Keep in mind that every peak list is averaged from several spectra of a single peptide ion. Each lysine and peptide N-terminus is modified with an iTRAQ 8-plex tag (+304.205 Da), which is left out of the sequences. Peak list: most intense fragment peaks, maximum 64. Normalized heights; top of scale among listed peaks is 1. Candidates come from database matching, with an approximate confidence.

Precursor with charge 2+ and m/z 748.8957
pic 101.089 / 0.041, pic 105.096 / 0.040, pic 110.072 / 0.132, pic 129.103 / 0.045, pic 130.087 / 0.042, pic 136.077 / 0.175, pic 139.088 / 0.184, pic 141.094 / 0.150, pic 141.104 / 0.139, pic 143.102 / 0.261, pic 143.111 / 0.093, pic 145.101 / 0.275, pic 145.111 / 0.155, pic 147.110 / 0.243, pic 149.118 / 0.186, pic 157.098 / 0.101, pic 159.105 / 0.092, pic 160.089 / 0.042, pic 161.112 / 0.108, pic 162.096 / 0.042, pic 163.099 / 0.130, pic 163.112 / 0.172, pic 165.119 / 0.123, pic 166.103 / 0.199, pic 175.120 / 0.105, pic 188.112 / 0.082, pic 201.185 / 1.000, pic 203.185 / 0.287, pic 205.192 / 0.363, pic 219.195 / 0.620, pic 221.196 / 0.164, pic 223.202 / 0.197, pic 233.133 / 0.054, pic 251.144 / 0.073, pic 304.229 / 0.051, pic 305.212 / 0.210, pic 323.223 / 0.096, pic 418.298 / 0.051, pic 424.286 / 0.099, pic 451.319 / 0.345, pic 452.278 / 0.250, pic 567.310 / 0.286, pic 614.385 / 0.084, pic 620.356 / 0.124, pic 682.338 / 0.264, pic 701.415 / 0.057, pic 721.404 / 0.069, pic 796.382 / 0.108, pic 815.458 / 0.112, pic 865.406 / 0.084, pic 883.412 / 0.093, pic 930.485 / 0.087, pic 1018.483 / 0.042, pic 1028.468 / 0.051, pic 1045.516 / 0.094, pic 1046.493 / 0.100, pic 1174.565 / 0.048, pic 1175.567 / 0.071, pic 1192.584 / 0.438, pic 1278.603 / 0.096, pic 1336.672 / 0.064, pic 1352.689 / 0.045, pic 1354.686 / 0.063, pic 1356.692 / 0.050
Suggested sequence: FDDNSYK
ID confidence: very strong
Other possibilities: -
Chemical formula: C53[13C]14H101N15[15N]2O21
Bond coverage: 6 of 6
Protein match: DNA gyrase subunit B (gyrB, P0AES6)
Residues: 104-110
Species: Escherichia coli
Residues whose order the peaks leave open: none
Fragment annotation:
| m/z | ion |
|---|---|
| 136.077 | Y immonium |
| 305.212 | tag ion |
| 424.286 | a1 |
| 451.319 | y1 |
| 452.278 | b1 |
| 567.310 | b2 |
| 614.385 | y2 |
| 682.338 | b3 |
| 701.415 | y3 |
| 796.382 | b4 |
| 815.458 | y4 |
| 865.406 | b5-H2O |
| 883.412 | b5 |
| 930.485 | y5 |
| 1028.468 | b6-H2O |
| 1045.516 | y6 |

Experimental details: The sample analysed here came from Escherichia coli. The fragmentation method was HCD.